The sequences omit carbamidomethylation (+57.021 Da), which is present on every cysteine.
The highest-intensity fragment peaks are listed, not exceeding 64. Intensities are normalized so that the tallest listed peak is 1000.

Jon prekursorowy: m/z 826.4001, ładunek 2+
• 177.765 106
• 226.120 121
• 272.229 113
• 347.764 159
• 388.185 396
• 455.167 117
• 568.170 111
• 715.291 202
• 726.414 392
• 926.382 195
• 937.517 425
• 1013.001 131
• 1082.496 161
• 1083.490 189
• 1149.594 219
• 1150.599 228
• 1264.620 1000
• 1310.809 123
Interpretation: IDELVRPNPDDPTGN (confidence 0.90)
Modified residues: none | Elemental formula: C69H110N20O27 | Mass error: +0.4 ppm | Share of listed intensity explained: 78% | Protein: Isoleucine--tRNA ligase (ileS, A0A0D8FWJ5) | Protein positions: 523-537 | Neutral mass: 1650.786 Da | Termini: one end was not made by the enzyme
Explained peaks: 388.185 -> y4, 715.291 -> y7, 926.382 -> y9, 1082.496 -> y10, 726.414 -> b6, 937.517 -> b8, 1149.594 -> b10, 1264.620 -> b11, 1083.490 -> y10 M+1, 1150.599 -> b10 M+1

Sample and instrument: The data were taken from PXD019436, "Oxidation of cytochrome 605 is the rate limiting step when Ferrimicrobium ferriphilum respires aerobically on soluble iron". The specimen is from Ferrimicrobium acidiphilum DSM 19497. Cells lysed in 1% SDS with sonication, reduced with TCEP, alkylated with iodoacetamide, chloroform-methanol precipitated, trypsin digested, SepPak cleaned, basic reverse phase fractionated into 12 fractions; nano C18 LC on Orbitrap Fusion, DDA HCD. The protease here was trypsin. These are HCD spectra acquired on Orbitrap Fusion.